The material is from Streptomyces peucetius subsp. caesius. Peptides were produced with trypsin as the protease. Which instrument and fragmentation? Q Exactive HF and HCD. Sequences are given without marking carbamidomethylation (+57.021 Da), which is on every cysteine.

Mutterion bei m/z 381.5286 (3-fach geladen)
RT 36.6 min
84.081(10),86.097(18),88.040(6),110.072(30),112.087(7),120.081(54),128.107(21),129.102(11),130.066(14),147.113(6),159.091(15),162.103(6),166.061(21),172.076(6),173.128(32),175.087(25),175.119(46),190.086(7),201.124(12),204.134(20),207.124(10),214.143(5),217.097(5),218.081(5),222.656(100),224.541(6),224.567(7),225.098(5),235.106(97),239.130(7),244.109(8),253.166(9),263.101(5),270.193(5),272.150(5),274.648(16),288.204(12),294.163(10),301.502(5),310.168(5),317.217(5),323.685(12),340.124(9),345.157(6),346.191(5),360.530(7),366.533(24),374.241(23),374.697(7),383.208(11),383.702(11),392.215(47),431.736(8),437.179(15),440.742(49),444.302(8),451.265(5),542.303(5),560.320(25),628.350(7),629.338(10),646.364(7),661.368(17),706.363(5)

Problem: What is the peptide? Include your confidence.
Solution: DFPHSDLRR (98%)

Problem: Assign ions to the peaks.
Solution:
222.656: y3++
235.106: a2
120.081: immonium F
440.742: y7++
392.215: y6++
175.119: y1
110.072: immonium H
86.097: immonium L/I
437.179: internal PHSD
323.685: y5++
383.702: y6-NH3++
383.208: y6-H2O++
629.338: y5-NH3
294.163: y7+++
340.124: internal HSD
444.302: y3
431.736: y7-H2O++
112.087: immonium R-NH3
628.350: y5-H2O
646.364: y5
88.040: a1
706.363: internal PHSDLR
270.193: internal LR
214.143: y3-NH3++
263.101: b2
225.098: internal HS
542.303: y4-NH3